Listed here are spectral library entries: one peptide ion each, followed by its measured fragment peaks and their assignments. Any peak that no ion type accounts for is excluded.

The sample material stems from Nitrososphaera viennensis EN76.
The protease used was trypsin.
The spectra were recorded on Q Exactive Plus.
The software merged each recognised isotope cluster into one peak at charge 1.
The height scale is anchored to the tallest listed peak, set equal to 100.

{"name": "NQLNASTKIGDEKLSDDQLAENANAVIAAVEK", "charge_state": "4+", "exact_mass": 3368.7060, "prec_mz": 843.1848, "mz": [630.383,243.109,729.451,914.531,517.297,800.490,1957.947,356.193,1099.611,985.569,1228.653,2071.030,276.156,375.223,446.261,258.145,1211.622,2641.273,2271.110,541.273,355.234,470.232,970.541,1299.695,315.130,242.150,1082.578,1071.541,244.091,1142.573,970.969,2456.194,1271.625,897.498,748.384,339.166,285.157,524.251,453.210,653.315,857.441,953.500,611.282,484.278,446.152,386.166,284.195], "intensity": [100,88,85,61,47,46,41,39,32,31,29,26,21,19,19,18,16,16,14,13,13,12,11,9,9,8,7,7,6,5,5,5,4,4,4,4,3,3,3,3,3,3,2,2,2,2,2], "ann": ["y6","b2","y7","y9","y5","y8","b18","b3","y11","y10","y12","b19","y2","y3","y4","y2-H2O","y12-NH3","b25","b21","b5","int. AVIA","b4","b9","y13","int. AEN","int. QL","y11-NH3","b20++","int. DQ","b11","b18-NH3++","b23","b12","y9-NH3","b14-NH3++","b3-NH3","int. NAV","b5-NH3","b4-NH3","b18+++","b8","b9-NH3","b6-NH3","y10-H2O++","int. SDDQ","int. AENA","int. AVI"]}
Est. probability: 0.99

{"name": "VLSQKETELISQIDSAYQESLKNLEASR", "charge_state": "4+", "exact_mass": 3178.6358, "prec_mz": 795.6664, "mz": [1710.829,1028.564,1823.915,2039.004,915.478,1595.798,1146.612,817.444,689.359,1017.573,1951.976,1437.733,1141.647,1934.945,1274.673,1508.775,462.232,333.188,2152.088,329.182,575.313,786.435,256.093,1010.557,637.838,262.151,685.388,1000.562,1228.689,967.485,444.209,897.469,629.328,847.412,1257.644,505.780,274.103,311.171,903.950,292.130,437.168,606.335,229.118,357.175,300.193,410.240,428.250,556.347], "intensity": [100,76,73,50,42,35,23,20,20,18,16,15,14,12,12,10,9,7,7,7,6,5,5,4,4,3,3,3,3,2,2,2,2,2,2,2,2,2,2,1,1,1,1,1,1,1,1,1], "ann": ["y15","b9","y16","y18","b8","y14","y10","y7","y6","y9","y17","y12","b10","y17-NH3","y11","y13","y4","y3","y19","int. LSQ","y5","b7","int. DSA-H2O","b9-H2O","y11++","y2","b6","a9","b11","y17-H2O++","int. SQID","b8-H2O","y11-NH3++","y15-NH3++","y11-NH3","b9-H2O++","int. DSA","int. LSQ-H2O","y16-NH3++","int. YQ","int. DSAY","b11-NH3++","int. ID","int. QID","b3","b4-H2O","b4","b5"]}
Est. probability: 0.99

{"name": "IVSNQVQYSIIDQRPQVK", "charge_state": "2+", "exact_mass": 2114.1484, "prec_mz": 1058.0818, "mz": [1346.738,1474.809,755.450,1183.677,1573.877,330.140,870.481,542.293,1096.646,983.564,185.165,471.292,641.365,908.502,624.337,213.159,1456.784,429.211,627.394,525.271,243.109], "intensity": [100,96,78,64,44,41,39,33,32,17,15,12,12,11,10,10,9,9,8,8,7], "ann": ["y11","y12","y6","y10","y13","int. SNQ","y7","b5","y9","y8","a2","y4","b6","y15++","b6-NH3","b2","y12-H2O","int. VSNQ","y5","b5-NH3","int. NQ"]}
Est. probability: 0.99

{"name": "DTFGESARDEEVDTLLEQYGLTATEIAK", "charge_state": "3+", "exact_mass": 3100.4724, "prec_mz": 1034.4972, "mz": [903.515,1066.579,1323.671,733.409,1552.649,1665.714,1336.570,1451.588,1194.642,1907.854,1534.634,1436.758,218.151,561.323,632.361,259.092,1778.806,243.134,1237.491,460.275,340.149,215.139,331.233,358.161,846.493,217.082,824.358,1177.610,1108.448,371.191,864.378,833.372,346.139,312.155,241.082,231.097,330.166,227.175,421.170,550.214], "intensity": [100,55,42,39,37,34,32,26,22,21,19,18,17,15,14,13,11,10,10,8,8,8,7,7,7,7,5,4,4,4,4,3,3,3,3,3,3,2,2,2], "ann": ["y9","y10","y12","y7","b14","b15","b12","b13","y11","b17","b14-H2O","y13","y2","y5","y6","int. EE","b16","int. LE","b11","y4","int. EEV-H2O","int. TL","y3","int. EEV","y8","b2","b15-H2O++","y11-NH3","b10","int. LEQ","b8","b15++","b3-H2O","int. DTL-H2O","int. EE-H2O","int. TE","int. DTL","int. LL","b4","b5"]}
Est. probability: 0.99

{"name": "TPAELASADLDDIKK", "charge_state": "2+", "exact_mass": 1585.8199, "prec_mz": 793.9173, "mz": [1075.567,399.188,129.103,1188.643,270.145,1004.523,1388.720,199.108,275.207,171.113,512.272,1317.688,298.140,252.133,388.294,494.256,411.223,917.491,731.424,583.312], "intensity": [100,91,82,66,56,55,34,26,22,22,21,20,19,14,13,12,11,10,9,9], "ann": ["y10","b4","y1-H2O","y11","b3","y9","y13","b2","y2","a2","b5","y12","int. PAE","b3-H2O","y3","b5-H2O","int. PAEL","y8","y6","b6"]}
Est. probability: 0.99